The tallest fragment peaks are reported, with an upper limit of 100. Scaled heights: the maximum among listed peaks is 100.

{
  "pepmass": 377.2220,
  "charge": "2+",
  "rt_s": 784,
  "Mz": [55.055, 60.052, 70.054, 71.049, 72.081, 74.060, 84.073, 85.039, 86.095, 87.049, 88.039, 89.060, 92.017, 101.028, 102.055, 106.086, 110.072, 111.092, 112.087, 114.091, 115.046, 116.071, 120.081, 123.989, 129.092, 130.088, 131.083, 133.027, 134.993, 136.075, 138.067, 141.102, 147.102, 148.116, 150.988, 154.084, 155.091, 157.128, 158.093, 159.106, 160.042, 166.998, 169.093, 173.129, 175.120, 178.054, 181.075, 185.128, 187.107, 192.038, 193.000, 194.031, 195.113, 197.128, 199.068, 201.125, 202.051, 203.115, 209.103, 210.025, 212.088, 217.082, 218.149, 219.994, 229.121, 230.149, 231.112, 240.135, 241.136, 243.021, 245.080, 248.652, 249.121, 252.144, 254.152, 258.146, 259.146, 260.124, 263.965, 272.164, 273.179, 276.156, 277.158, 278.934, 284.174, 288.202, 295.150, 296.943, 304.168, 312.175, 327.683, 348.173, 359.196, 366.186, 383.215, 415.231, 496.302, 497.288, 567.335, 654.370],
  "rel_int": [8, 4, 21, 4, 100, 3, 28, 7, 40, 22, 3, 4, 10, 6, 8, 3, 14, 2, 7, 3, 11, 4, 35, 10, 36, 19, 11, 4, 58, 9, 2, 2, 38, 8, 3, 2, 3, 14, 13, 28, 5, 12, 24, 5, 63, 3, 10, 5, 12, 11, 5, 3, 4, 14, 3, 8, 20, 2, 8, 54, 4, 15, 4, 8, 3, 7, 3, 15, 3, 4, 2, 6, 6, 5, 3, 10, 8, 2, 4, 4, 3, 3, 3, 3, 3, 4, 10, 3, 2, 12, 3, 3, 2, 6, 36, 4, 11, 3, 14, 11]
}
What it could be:
1) VSAIAHR, secure, 99%
Modified residues: none | Calculated monoisotopic mass: 752.4293 Da | Organism: Mus musculus | Order taken from the database: none
Fragment matches: 175.120 = y_1; 312.175 = y_2; 383.215 = y_3; 496.302 = y_4; 248.652 = y_4^2; 567.335 = y_5; 284.174 = y_5^2; 654.370 = y_6; 327.683 = y_6^2; 187.107 = b_2; 258.146 = b_3; 158.093 = y_1-NH3; 295.150 = y_2-NH3; 366.186 = y_3-NH3; 240.135 = b_3-H2O; 230.149 = a_3; 72.081 = V immonium; 86.095 = L/I immonium; 110.072 = H immonium; 112.087 = R-NH3 immonium

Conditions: Sample organism: Mus musculus. Conditions of this sample: strain: C57BL/6J; material: brain extracellular vesicles. Enzyme: trypsin. Measured on Q Exactive HF.